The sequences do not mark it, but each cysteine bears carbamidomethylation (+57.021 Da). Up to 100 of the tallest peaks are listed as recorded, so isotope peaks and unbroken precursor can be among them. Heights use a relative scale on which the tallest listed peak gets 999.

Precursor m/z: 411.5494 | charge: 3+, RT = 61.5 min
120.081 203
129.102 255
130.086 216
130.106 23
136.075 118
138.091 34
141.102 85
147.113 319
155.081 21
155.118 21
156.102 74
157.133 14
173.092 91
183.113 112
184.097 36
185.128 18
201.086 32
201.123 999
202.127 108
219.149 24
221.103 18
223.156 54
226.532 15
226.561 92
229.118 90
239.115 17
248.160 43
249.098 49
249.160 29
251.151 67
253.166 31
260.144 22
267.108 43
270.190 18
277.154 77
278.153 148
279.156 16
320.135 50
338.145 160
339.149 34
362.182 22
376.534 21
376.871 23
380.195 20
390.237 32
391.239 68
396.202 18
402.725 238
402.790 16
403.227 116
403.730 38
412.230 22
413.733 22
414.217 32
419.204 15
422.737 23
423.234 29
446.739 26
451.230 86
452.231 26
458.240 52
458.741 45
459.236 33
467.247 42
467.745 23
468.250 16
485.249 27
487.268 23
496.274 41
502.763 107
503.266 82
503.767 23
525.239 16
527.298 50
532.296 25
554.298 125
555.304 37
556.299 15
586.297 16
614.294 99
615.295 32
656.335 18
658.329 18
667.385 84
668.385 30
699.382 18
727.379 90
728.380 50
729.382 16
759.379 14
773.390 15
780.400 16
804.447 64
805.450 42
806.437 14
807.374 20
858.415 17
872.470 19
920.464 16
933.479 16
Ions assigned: y(1)+ +K 147.113 | y(2)+ +M 278.153 | y(3)+ +L 391.239 | y(4)+ +Y 554.298 | y(5)+ +I 667.385 | y(6)+ +H 804.447 | y(6)++ 402.725 | y(7)+ +E 933.479 | y(7)++ 467.247 | y(8)++ +A 502.763 | b(2)+ +DL 229.118 | y(1)-H2O+ 129.102 | y(1)-NH3+ 130.086 | y(2)-H2O+ 260.144 | y(7)-H2O++ 458.240 | a(2)+ 201.123 | internal LA-CO 157.133 | internal AE-CO 173.092 | internal LA 185.128 | internal AE 201.086 | internal HI-CO 223.156 | internal EH-CO 239.115 | internal EH-H2O 249.098 | internal IY-CO 249.160 | internal HI 251.151 | internal EH 267.108 | internal IY 277.154 | internal AEH-H2O 320.135 | internal AEH 338.145 | internal EHI-H2O 362.182 | internal EHI 380.195 | internal IYL 390.237 | internal LAEH 451.230 | internal HIYL 527.298 | Y immonium 136.075 | y(1)-H2O+ isotope 130.106 | a(2)+ isotope 202.127 | y(2)+ isotope 279.156 | internal AEH isotope 339.149 | y(6)++ isotope 403.227 | y(6)++ 2nd isotope 403.730 | internal LAEH isotope 452.231 | y(7)-H2O++ isotope 458.741 | y(7)++ isotope 467.745 | y(7)++ 2nd isotope 468.250 | y(8)++ isotope 503.266 | y(8)++ 2nd isotope 503.767 | y(4)+ isotope 555.304 | y(5)+ isotope 668.385 | y(6)+ isotope 805.450
Proposed peptide: DLAEHIYLMK
Posterior probability: 0.99
Also possible: none
Calculated monoisotopic mass: 1231.6271 Da; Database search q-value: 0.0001; Organism: Fervidobacterium pennivorans; Measured neutral mass: 1231.626 Da; Stretches of unproven order: D1-L2

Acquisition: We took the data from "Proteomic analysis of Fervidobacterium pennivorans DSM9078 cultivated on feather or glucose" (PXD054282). The material is from Fervidobacterium pennivorans DSM 9078. Sample conditions: strain: DSM 9078; genome: CP003260. Enzyme used for proteolysis: trypsin. The instrument was Orbitrap Exploris 480.